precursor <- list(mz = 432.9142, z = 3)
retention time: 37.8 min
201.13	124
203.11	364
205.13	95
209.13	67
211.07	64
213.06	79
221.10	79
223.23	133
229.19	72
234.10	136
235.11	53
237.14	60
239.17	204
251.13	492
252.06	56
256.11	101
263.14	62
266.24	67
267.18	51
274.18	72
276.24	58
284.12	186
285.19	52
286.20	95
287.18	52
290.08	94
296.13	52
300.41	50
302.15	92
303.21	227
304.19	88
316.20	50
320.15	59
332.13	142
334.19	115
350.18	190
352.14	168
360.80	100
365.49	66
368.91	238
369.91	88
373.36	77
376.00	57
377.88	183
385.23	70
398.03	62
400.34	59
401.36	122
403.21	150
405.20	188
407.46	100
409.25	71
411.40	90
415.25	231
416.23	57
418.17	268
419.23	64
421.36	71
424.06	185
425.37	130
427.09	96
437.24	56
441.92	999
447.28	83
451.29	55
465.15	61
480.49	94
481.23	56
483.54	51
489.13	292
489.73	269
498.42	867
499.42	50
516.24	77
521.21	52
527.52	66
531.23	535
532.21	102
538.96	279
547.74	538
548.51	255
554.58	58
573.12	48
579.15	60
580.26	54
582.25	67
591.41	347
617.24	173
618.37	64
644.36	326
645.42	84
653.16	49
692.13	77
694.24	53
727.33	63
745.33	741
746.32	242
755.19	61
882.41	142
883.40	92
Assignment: DSVLHTLLDRK (high)
Theoretical neutral mass: 1295.7197 Da; Bonds covered: 9 of 10; Source protein: Asparagine synthetase [glutamine-hydrolyzing] 3 (asnO, O05272); Protein positions: 556-566; Taxon: Bacillus subtilis; Observed mass: 1295.721 Da
Ion assignments: 203.11 = b2 | 284.12 = b3-18 | 302.15 = b3 | 303.21 = y2 | 415.25 = b4 | 416.23 = b4+i | 418.17 = y3 | 419.23 = y3+i | 427.09 = p-18^3 | 441.92 = y7^2 | 498.42 = y8^2 | 531.23 = y4 | 532.21 = y4+i | 547.74 = y9^2 | 591.41 = y10^2 | 644.36 = y5 | 645.42 = y5+i | 745.33 = y6 | 746.32 = y6+i | 882.41 = y7 | 883.40 = y7+i

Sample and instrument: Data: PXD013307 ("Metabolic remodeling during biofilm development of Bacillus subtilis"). Organism: Bacillus subtilis subsp. subtilis NCIB 3610 = ATCC 6051 = DSM 10. The sample: strain: NCIB 3610; material: pellicle biofilm cells; time: 32 h. The digestion used trypsin. Ion dissociation was performed by HCD. Fragments were measured at unit resolution, so match them within 0.5 m/z.